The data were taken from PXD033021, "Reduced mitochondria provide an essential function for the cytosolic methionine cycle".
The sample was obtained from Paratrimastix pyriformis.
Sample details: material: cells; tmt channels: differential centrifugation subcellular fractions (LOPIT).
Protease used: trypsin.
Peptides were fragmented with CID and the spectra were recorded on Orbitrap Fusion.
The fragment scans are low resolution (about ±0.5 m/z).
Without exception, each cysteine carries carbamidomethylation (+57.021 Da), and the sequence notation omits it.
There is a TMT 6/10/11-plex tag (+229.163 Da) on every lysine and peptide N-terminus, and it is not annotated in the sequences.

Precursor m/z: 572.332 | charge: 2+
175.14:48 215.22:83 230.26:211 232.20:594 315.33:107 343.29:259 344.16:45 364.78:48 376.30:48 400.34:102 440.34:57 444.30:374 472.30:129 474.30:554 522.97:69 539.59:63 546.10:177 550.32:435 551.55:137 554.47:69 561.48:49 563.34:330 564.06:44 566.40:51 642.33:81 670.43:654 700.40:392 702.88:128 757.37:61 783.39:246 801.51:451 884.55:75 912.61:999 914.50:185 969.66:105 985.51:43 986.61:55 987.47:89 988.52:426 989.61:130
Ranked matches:
- LTPELEGR | secure
Modifications: only the fixed ones; Cleavages seen: 5 of 7; Protein match: Auxin transport protein BIG (PAPYR_8637, A0ABQ8UET3); Protein positions: 1290-1297
Ions assigned: 175.14 -> y1; 232.20 -> y2; 474.30 -> y4; 700.40 -> y6; 801.51 -> y7; 343.29 -> b1; 444.30 -> b2; 670.43 -> b4; 912.61 -> b6; 969.66 -> b7; 215.22 -> y2-NH3; 315.33 -> a1; 884.55 -> a6; 783.39 -> y7-H2O or b5; 563.34 -> precursor-H2O(2+)